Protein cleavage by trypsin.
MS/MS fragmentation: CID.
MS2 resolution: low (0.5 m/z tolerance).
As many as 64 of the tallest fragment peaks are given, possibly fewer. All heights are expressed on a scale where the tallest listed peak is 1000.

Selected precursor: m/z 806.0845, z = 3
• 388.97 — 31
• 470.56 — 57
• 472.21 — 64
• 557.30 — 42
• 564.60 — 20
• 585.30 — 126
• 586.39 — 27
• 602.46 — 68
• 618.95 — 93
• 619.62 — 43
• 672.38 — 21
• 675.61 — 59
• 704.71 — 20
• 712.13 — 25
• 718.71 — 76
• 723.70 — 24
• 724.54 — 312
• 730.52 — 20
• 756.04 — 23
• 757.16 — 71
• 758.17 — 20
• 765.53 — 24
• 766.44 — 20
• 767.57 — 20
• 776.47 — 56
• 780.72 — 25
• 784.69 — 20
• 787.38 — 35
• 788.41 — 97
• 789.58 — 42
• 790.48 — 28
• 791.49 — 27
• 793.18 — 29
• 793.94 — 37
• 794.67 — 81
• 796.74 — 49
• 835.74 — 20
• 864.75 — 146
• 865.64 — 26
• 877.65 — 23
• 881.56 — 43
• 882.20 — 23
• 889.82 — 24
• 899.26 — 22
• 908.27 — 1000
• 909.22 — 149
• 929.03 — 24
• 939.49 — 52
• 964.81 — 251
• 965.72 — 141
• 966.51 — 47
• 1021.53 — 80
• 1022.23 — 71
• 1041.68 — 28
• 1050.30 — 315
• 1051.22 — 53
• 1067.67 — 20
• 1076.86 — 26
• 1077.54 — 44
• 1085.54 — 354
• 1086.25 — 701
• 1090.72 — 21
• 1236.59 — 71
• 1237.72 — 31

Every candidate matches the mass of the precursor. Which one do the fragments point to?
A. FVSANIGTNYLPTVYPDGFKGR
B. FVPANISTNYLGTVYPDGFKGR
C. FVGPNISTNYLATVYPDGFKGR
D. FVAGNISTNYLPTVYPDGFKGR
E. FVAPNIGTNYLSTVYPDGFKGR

FVAGNISTNYLPTVYPDGFKGR, option D. A count of matched b and y ions gives 14 for A, 7 for B, 6 for C, 18 for D and 8 for E.

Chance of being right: 99%
Peak labels: b5-NH3 472.21, b6-NH3 585.30, b6-NH3 M+1 586.39, b6 602.46, y11 2+ 618.95, b7-NH3 672.38, y7 776.47, y15 2+ 864.75, y16 2+ 908.27, y8 939.49, y17 2+ 964.81, y19 2+ 1050.30, b10 1067.67, y20 2+ 1085.54, y11 1236.59, y11 M+1 1237.72